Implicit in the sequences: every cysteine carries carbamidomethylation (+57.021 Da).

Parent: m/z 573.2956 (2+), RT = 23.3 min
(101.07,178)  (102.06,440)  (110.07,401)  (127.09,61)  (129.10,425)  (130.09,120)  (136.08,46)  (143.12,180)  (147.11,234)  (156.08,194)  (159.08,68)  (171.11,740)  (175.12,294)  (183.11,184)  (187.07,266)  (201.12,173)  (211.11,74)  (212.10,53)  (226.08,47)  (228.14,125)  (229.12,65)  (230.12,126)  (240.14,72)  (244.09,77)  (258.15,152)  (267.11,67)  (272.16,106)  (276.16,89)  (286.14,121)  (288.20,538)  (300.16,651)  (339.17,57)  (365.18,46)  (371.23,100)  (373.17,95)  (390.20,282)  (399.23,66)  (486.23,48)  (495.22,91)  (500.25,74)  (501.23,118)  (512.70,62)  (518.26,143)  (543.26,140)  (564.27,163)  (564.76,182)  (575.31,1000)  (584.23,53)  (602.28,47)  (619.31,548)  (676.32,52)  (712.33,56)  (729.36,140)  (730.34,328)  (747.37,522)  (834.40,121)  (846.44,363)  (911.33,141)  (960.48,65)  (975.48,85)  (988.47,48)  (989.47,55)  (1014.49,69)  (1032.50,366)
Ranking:
1. LGEVQTQNEK, probability 0.99
Modified residues: none
Molecular formula: C47H80N14O19
Calculated monoisotopic mass: 1144.5724 Da
Mass error: +3.7 ppm
Explained intensity: 65%
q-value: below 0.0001
Taxon: Candida albicans
Measured neutral mass: 1144.577 Da
Ion assignments: 101.07 Q immonium, 102.06 E immonium, 129.10 y1-H2O, 130.09 y1-NH3, 143.12 a2, 147.11 y1, 159.08 GE-CO internal, 171.11 b2, 187.07 GE internal, 201.12 EV-CO internal, 211.11 EV-H2O internal, 212.10 QT-H2O internal, 226.08 NE-H2O internal, 228.14 VQ internal, 229.12 EV internal, 230.12 QT internal, 244.09 NE internal, 258.15 y2-H2O, 272.16 a3, 276.16 y2, 286.14 GEV internal, 300.16 b3, 365.18 y6-H2O(2+), 371.23 a4, 373.17 y3-NH3, 390.20 y3, 399.23 b4, 500.25 y4-H2O, 501.23 y4-NH3, 518.26 y4, 602.28 y5-NH3, 619.31 y5, 729.36 y6-H2O, 730.34 y6-NH3, 747.37 y6, 846.44 y7, 975.48 y8, 1014.49 y9-H2O, 1032.50 y9

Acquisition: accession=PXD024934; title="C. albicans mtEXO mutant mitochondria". The sample derives from Candida albicans. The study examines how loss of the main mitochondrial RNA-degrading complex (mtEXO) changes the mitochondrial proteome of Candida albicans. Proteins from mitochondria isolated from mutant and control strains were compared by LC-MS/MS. Sample details: material: isolated mitochondria; extract: FASP trypsin digest. Proteolytic enzyme: trypsin. Instrument: LTQ Orbitrap Elite; fragmentation: HCD.